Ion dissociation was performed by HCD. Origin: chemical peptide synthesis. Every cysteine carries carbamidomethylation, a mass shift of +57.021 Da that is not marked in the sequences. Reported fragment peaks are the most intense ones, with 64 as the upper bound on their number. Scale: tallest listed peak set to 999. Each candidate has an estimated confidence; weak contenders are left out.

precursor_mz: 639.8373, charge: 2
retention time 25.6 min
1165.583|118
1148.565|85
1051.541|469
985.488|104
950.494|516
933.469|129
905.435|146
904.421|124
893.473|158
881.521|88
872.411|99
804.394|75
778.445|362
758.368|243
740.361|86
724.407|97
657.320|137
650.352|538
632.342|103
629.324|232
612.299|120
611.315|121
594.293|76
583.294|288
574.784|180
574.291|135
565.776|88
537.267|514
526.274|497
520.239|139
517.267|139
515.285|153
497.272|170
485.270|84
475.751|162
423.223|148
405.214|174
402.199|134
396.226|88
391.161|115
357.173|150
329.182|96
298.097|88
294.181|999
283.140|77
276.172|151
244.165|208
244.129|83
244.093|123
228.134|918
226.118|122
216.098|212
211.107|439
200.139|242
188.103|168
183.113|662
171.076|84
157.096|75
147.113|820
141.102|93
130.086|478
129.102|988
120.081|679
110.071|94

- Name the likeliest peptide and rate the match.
  LNTGDKLNEFK
Chance of being right: 99%

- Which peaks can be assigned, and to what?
  y1 147.11
y2 294.18
y3 423.22
y4 537.27
y5 650.35
y6 778.45
y7 893.47
y8 950.49
y8++ 475.75
y9 1051.54
y9++ 526.27
y10 1165.58
y10++ 583.29
b2 228.13
b3 329.18
b6 629.32
b9 985.49
y1-H2O 129.10
y1-NH3 130.09
y2-H2O 276.17
y3-H2O 405.21
y4-NH3 520.24
y5-H2O 632.34
y8-NH3 933.47
y9-H2O++ 517.27
y10-NH3 1148.57
y10-H2O++ 574.29
y10-NH3++ 574.78
b2-NH3 211.11
b6-H2O 611.32
b6-NH3 612.30
a2 200.14
NT-CO internal 188.10
NT internal 216.10
NE internal 244.09
DK internal 244.13
NEF internal 391.16
TGDK internal 402.20
KLNE internal 485.27
immonium F 120.08

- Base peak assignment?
  m/z 294.181 is labelled y2, which refers to the last 2 residues (FK), charge 1+.